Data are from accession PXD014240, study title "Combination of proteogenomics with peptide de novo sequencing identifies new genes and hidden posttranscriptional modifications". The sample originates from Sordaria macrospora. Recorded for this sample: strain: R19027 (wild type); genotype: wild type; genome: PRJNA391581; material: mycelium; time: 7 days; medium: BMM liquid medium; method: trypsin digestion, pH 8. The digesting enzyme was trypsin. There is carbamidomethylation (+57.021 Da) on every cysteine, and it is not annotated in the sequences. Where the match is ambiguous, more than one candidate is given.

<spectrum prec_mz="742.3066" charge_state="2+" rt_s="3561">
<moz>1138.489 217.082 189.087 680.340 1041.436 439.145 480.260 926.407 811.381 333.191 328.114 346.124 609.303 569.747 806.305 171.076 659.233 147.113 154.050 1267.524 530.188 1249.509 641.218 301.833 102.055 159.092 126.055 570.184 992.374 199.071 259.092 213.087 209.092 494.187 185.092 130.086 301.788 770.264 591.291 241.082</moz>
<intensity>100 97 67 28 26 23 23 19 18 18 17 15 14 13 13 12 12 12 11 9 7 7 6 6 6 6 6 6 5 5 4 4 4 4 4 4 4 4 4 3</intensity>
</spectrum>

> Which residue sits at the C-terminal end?
Lysine, K.

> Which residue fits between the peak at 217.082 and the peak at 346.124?
The separation is 129.042, consistent with glutamate (E) at residue mass 129.043.

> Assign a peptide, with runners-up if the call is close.
SEEPDDMAEFWK
Posterior probability: 0.99

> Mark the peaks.
- 102.055: imm. E
- 130.086: y1-NH3
- 147.113: y1
- 159.092: imm. W
- 185.092: internal-PD-CO
- 189.087: a2
- 199.071: b2-H2O
- 213.087: internal-PD
- 217.082: b2
- 241.082: internal-EE-H2O
- 259.092: internal-EE
- 328.114: b3-H2O
- 333.191: y2
- 346.124: b3
- 480.260: y3
- 530.188: internal-PDDMA
- 569.747: y9²⁺
- 591.291: y4-H2O
- 609.303: y4
- 659.233: internal-PDDMAE
- 680.340: y5
- 811.381: y6
- 926.407: y7
- 1041.436: y8
- 1138.489: y9
- 1249.509: y10-H2O
- 1267.524: y10

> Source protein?
Cytoskeleton assembly control protein SLA2 (SMACR_05400, A0A8S8ZMF4), residues 300 to 311.

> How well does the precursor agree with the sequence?
The error is +0.9 ppm, given a calculated m/z of 742.3059.